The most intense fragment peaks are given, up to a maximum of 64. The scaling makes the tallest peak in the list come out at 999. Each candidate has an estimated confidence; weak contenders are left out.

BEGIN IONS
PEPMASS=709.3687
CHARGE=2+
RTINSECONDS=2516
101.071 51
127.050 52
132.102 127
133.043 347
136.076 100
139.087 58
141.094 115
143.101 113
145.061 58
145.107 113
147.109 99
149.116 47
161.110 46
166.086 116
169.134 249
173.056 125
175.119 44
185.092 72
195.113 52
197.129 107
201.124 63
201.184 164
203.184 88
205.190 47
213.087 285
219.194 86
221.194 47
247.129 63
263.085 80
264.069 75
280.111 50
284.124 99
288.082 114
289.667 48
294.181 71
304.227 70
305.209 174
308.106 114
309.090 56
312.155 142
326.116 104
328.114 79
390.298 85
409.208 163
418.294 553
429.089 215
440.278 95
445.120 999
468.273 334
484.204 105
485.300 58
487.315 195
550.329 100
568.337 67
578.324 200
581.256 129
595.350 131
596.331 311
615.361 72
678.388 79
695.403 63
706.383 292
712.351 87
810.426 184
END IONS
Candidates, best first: {"[iTRAQ8plex]-LC[Carbamidomethyl]QPPVDGDL": "99%"}
Theoretical neutral mass: 1416.7226 Da; Precursor mass error: +0.2 ppm; Bond coverage: 5 of 9; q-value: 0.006; Order not shown by the fragments: P4-G8
Explained peaks: Imm-Q 101.071, y1 132.102, Imm-C(cam) 133.043, y2 247.129, tag ion 305.209, a1 390.298, b1 418.294, a2 550.329, b2 578.324, a3 678.388, b3 706.383, y7 712.351

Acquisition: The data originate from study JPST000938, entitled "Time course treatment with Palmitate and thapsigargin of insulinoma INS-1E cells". Sample from Rattus rattus. Sample conditions: material: INS-1E insulinoma cells; strain: INS-1E. Proteins were subjected to digestion with trypsin. The instrument was LTQ Orbitrap Velos, and the fragmentation method was HCD.